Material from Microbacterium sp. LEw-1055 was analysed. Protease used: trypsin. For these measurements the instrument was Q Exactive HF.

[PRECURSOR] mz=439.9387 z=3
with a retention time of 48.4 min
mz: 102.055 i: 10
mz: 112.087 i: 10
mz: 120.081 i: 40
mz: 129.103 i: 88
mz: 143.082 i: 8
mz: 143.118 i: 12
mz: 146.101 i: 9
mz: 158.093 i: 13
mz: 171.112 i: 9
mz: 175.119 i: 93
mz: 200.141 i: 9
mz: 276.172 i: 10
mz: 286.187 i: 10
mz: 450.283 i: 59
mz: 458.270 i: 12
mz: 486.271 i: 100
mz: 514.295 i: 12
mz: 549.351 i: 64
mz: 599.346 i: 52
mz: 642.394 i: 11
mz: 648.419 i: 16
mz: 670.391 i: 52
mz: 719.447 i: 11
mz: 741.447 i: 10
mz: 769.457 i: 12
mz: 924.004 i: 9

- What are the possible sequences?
  RVTEIAVVFKR (prob. 99%)

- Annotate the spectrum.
  E immonium 102.055, R-17 immonium 112.087, F immonium 120.081, int. AV-28 143.118, y1-17 158.093, int. AV 171.112, y1 175.119, int. FK 276.172, y2-17 286.187, y3 450.283, a4 458.270, b4 486.271, y4 549.351, b5 599.346, a6 642.394, y5 648.419, b6 670.391, b7 769.457